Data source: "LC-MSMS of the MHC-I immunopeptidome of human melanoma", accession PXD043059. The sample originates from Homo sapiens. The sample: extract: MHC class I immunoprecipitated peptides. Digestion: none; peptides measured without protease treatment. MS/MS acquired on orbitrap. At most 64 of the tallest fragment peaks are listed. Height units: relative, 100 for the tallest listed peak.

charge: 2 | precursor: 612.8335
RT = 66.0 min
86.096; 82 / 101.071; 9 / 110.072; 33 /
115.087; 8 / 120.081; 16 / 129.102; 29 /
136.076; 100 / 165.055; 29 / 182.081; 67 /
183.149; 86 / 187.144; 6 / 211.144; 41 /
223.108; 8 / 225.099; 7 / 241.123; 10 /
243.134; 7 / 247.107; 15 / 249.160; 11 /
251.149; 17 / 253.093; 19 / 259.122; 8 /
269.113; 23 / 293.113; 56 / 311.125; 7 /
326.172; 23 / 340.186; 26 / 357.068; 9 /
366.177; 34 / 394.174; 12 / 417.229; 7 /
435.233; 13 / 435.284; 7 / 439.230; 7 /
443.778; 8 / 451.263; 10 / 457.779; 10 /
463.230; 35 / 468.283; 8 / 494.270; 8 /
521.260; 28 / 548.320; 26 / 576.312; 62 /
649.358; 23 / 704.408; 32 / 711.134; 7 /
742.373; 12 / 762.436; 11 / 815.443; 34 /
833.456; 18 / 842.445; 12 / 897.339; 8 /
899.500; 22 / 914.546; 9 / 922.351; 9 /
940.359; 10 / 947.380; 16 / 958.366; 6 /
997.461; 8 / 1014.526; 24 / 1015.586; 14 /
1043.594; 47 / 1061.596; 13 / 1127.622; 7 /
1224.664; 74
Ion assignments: y1+ +Y = 182.081, y2+ +E = 311.125, y4+ +PL = 521.260, y5+ +K = 649.358, y6+ +L = 762.436, y7+ +H = 899.500, y8+ +D = 1014.526, y9+ +L = 1127.622, b2+ +PL = 211.144, b3+ +D = 326.172, b4+ +H = 463.230, b5+ +L = 576.312, b6+ +K = 704.408, b8+ +PL = 914.546, b8++ = 457.779, b9+ +E = 1043.594, y2-H2O+ = 293.113, a2+ = 183.149, a4+ = 435.233, a5+ = 548.320, p+ = 1224.664, int(DH-CO) = 225.099, int(LE) = 243.134, int(HL) = 251.149, int(DH) = 253.093, int(PLE) = 340.186, int(LDH) = 366.177, int(KPLE) = 468.283, int(DHLK) = 494.270, Imm-L/I = 86.096, Imm-H = 110.072, Imm-Y = 136.076
Candidate: PLDHLKPLEY (99%)
Modified residues: none | Elemental formula: C58H89N13O16 | Monoisotopic mass: 1223.6550 Da | Mass error: -2.1 ppm | Intensity explained: 72% | Backbone bonds with an ion: 8 of 9 | Species: Homo sapiens | Residues whose order the peaks leave open: P7-L8